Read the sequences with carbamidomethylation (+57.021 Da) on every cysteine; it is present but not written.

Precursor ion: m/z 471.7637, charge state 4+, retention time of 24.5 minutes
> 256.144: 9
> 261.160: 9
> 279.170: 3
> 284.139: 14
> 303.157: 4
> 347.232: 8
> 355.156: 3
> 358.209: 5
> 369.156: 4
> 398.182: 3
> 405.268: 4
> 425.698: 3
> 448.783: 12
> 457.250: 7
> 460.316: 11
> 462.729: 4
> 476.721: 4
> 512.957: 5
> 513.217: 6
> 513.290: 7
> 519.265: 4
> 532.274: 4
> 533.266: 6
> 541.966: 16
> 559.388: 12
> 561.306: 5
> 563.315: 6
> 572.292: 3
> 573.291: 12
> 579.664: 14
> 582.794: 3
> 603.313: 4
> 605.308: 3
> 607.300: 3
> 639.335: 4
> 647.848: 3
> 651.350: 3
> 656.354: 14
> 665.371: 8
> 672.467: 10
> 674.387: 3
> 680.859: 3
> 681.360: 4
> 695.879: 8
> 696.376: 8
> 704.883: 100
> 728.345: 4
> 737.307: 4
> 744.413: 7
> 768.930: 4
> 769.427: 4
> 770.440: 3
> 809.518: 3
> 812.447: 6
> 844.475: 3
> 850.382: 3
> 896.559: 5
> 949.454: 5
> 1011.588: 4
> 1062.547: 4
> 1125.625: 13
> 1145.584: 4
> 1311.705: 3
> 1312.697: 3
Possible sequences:
* FISKPWNDSHLVLTVK - very high, 99%
Formula: C89H138N22O23
Taxon: Myxococcus xanthus
Measured neutral mass: 1883.026 Da
Explained peaks:
> 256.144: 9 [int PW-CO]
> 261.160: 9 [b2+]
> 279.170: 3 [?]
> 284.139: 14 [int PW]
> 303.157: 4 [?]
> 347.232: 8 [y3+]
> 355.156: 3 [?]
> 358.209: 5 [?]
> 369.156: 4 [?]
> 398.182: 3 [int PWN]
> 405.268: 4 [y7++]
> 425.698: 3 [?]
> 448.783: 12 [y8++]
> 457.250: 7 [?]
> 460.316: 11 [y4+]
> 462.729: 4 [?]
> 476.721: 4 [?]
> 512.957: 5 [y13+++]
> 513.217: 6 [?]
> 513.290: 7 [y13+++ isotope]
> 519.265: 4 [?]
> 532.274: 4 [?]
> 533.266: 6 [?]
> 541.966: 16 [y14+++]
> 559.388: 12 [y5+]
> 561.306: 5 [?]
> 563.315: 6 [y10++]
> 572.292: 3 [?]
> 573.291: 12 [?]
> 579.664: 14 [y15+++]
> 582.794: 3 [?]
> 603.313: 4 [?]
> 605.308: 3 [?]
> 607.300: 3 [?]
> 639.335: 4 [?]
> 647.848: 3 [y11-NH3++]
> 651.350: 3 [?]
> 656.354: 14 [y11++]
> 665.371: 8 [?]
> 672.467: 10 [y6+]
> 674.387: 3 [?]
> 680.859: 3 [?]
> 681.360: 4 [?]
> 695.879: 8 [y12-H2O++]
> 696.376: 8 [y12-NH3++]
> 704.883: 100 [y12++]
> 728.345: 4 [?]
> 737.307: 4 [?]
> 744.413: 7 [?]
> 768.930: 4 [y13++]
> 769.427: 4 [y13++ isotope]
> 770.440: 3 [?]
> 809.518: 3 [y7+]
> 812.447: 6 [y14++]
> 844.475: 3 [?]
> 850.382: 3 [?]
> 896.559: 5 [y8+]
> 949.454: 5 [?]
> 1011.588: 4 [y9+]
> 1062.547: 4 [?]
> 1125.625: 13 [y10+]
> 1145.584: 4 [?]
> 1311.705: 3 [y11+]
> 1312.697: 3 [y11+ isotope]

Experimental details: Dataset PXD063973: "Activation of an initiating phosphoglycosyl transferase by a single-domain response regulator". Organism(s): Myxococcus xanthus DK 1622. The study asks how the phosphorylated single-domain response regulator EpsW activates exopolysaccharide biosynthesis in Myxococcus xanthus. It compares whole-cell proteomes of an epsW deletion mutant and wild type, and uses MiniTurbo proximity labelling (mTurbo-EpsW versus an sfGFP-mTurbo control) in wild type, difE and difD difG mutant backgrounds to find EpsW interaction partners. The sample: strain: DK1622 background; material: cells. The protein sample was treated with trypsin for digestion. The spectra come from Orbitrap Exploris 480, and fragmentation was by HCD.